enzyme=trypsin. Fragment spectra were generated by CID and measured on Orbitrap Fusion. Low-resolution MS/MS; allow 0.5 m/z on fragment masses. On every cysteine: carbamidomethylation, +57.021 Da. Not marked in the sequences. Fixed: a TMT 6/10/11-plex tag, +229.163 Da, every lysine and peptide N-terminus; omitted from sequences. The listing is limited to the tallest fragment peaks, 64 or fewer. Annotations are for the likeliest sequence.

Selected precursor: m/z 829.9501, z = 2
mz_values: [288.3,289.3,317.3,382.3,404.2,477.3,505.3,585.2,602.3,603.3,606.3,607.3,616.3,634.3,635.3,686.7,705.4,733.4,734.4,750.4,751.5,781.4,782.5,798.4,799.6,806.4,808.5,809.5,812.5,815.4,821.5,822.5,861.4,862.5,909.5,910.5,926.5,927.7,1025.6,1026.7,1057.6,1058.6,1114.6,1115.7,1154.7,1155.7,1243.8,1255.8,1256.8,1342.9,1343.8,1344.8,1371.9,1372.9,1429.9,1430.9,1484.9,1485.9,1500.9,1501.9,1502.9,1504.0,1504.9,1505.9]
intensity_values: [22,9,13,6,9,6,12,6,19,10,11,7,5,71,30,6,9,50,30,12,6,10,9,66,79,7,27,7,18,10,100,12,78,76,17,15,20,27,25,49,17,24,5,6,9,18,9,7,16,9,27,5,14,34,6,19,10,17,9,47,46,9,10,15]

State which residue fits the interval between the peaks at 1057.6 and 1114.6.
gap=57.0; residue=glycine (G); residue mass=57.0

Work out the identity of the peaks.
288.3 [y(2) +LR], 602.3 [y(5) +GQE], 798.4 [y(7) +PV], 926.5 [y(8) +Q], 1025.6 [y(9) +V], 1154.7 [y(10) +E], 1255.8 [y(11) +T], 317.3 [b(1) +S], 404.2 [b(2) +S], 505.3 [b(3) +T], 634.3 [b(4) +E], 733.4 [b(5) +V], 861.4 [b(6) +Q], 1057.6 [b(8) +PV], 1114.6 [b(9) +G], 1484.9 [b(12) +QEL], 585.2 [y(5)-NH3], 781.4 [y(7)-NH3], 909.5 [y(8)-NH3], 616.3 [b(4)-H2O], 477.3 [a(3)], 606.3 [a(4)], 705.4 [a(5)], 603.3 [y(5) iso1], 635.3 [b(4) iso1], 734.4 [b(5) iso1]

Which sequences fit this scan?
SSTEVQPVGQELR
Assignment confidence: firm

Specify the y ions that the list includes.
y2, y5, y7, y8, y9, y10 and y11.

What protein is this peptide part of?
Transmembrane protein (PAPYR_5524, A0ABQ8UHP5), residues 362 to 374.

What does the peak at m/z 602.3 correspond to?
m/z 602.3 is assigned as y(5), that is, the last 5 residues (GQELR), charge 1+.